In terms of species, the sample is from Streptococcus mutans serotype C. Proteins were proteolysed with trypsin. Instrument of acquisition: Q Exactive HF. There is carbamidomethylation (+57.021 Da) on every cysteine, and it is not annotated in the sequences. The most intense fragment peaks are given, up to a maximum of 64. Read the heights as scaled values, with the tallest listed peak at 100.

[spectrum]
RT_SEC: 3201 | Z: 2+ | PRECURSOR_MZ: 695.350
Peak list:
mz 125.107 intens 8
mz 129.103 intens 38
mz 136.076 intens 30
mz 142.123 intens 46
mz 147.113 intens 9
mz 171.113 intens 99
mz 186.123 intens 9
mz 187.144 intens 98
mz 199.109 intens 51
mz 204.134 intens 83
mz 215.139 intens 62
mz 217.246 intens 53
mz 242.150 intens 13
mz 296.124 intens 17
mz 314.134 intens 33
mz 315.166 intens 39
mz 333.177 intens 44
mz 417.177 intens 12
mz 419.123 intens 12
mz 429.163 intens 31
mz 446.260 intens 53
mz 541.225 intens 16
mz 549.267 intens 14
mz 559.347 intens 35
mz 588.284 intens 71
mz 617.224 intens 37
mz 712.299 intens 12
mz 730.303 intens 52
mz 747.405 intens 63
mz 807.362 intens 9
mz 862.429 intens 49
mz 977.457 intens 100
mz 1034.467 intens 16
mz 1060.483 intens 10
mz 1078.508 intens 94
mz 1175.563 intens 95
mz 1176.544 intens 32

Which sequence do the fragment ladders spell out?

Precursor (2+) at m/z 695.350: neutral mass 1388.685 Da.

y ladder, starting at 19.018 for water plus a proton, read from the C-terminus:
y1 147.113: +128.095 = K
y2 204.134: +57.021 = G
y3 333.177: +129.043 = E
y4 446.260: +113.083 = L/I
y5 559.347: +113.087 = L/I
y7 747.405: +188.058 = a gap (could be G + M, in either order)
y8 862.429: +115.024 = D
y9 977.457: +115.028 = D
y10 1078.508: +101.051 = T
y11 1175.563: +97.055 = P
Final y -> MH+: 214.13 = a gap (could be L/I + T, in either order)

The steps fix [214.13 Da]PTDD[188.058 Da]LLEGK, where a mass stands for residues that they leave open. Leu and Ile weigh the same, so both are written L.

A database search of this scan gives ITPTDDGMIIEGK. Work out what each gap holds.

214.13 Da is IT, whose residues add up to 214.132.
188.058 Da is GM, whose residues add up to 188.062.
The whole peptide comes to 1388.686 Da, against 1388.685 measured.

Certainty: 0.99
Peak identities: 977.457: y9, 171.113: internal-TP-CO, 187.144: a2, 1175.563: y11, 1078.508: y10, 204.134: y2, 588.284: y11 2+, 747.405: y7, 215.139: b2, 446.260: y4, 199.109: internal-TP, 862.429: y8, 333.177: y3, 315.166: y3-H2O, 129.103: y1-H2O, 617.224: internal-PTDDGM, 559.347: y5, 314.134: internal-PTD, 429.163: internal-PTDD, 296.124: internal-PTD-H2O, 417.177: internal-DGMI, 419.123: internal-DDGM, 186.123: y2-H2O, 147.113: y1